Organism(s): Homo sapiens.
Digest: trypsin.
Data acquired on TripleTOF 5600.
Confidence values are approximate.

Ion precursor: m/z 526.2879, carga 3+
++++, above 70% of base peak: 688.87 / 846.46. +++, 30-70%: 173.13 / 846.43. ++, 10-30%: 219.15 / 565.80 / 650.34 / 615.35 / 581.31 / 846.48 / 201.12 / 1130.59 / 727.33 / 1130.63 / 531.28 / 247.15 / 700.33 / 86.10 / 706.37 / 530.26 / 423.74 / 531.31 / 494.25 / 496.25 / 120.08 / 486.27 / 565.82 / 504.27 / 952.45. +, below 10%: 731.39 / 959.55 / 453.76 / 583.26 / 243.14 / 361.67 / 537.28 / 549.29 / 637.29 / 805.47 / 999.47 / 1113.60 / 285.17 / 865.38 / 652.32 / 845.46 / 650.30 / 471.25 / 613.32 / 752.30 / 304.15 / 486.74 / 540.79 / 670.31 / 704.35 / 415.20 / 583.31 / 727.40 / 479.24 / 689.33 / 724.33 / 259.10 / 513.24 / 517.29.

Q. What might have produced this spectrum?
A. TVFVGNLPVTC(cam)NKK 99%

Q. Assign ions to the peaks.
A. 650.34 y(5), 846.46 y(7), 959.55 y(8), 1130.59 y(10), 565.80 y(10)^2, 615.35 y(11)^2, 688.87 y(12)^2, 201.12 b(2), 504.27 b(5), 731.39 y(6)-H2O, 486.27 b(5)-H2O, 173.13 a(2), 86.10 immonium L/I, 120.08 immonium F